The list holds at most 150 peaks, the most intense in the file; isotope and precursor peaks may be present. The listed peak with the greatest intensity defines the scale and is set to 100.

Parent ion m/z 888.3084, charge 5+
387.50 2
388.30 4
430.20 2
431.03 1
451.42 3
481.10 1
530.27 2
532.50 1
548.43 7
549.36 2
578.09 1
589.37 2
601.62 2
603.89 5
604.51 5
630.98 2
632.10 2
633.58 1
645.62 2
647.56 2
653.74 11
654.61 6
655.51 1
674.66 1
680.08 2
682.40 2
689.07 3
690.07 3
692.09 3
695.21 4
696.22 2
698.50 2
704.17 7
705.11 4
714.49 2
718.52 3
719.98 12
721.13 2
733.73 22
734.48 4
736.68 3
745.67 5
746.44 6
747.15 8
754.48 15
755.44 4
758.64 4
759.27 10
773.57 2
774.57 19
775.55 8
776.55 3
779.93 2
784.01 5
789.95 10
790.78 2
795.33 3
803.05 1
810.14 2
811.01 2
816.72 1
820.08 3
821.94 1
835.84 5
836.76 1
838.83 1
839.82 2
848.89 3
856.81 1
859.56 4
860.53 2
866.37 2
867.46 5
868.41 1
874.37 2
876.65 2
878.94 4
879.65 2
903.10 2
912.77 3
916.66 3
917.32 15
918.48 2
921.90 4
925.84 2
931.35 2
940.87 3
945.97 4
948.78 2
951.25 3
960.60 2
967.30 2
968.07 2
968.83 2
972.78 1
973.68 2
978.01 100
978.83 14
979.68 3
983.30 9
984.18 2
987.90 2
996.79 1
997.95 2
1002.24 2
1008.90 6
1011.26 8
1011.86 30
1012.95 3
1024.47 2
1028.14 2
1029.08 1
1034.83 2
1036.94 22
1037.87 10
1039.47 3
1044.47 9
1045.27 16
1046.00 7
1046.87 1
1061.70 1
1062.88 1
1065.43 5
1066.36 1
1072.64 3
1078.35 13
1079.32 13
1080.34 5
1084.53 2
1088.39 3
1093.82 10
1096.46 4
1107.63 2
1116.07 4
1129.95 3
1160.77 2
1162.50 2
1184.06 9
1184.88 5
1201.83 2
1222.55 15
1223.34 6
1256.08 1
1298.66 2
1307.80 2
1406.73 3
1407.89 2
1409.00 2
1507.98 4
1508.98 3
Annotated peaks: y1 (451.42); y2 (548.43); y2 isotope (549.36); y6(2+) (653.74); b14(2+) (754.48); y4 (774.57); y4 isotope (775.55); y17(3+) (978.01); b24(3+) (983.30); y12(2+) (1036.94); y19(3+) or b10-NH3 (1044.47); b25(3+) (1045.27); b26(3+) (1078.35); b19(2+) (1184.06); b13 (1406.73); b13 isotope (1407.89)
Possible sequences:
1. TLLPHDPTADVFVTPAEEK(+304.21)PIEIQWVK(+304.21)PEPK(+304.21) (99%)
Molecular formula: C188[13C]21H329N41[15N]6O57
Intensity explained: 33%
Protein's organism: Homo sapiens
Observed mass: 4436.506 Da
Order not shown by the fragments: T1-V13, P15-K19, P20-Q24, P28-E29

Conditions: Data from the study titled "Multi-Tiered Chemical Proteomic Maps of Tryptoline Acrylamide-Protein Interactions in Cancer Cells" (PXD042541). Derived from Homo sapiens. Digestion was done with trypsin. Fragmentation was carried out by CID. The fragment scans are low resolution (about ±0.5 m/z).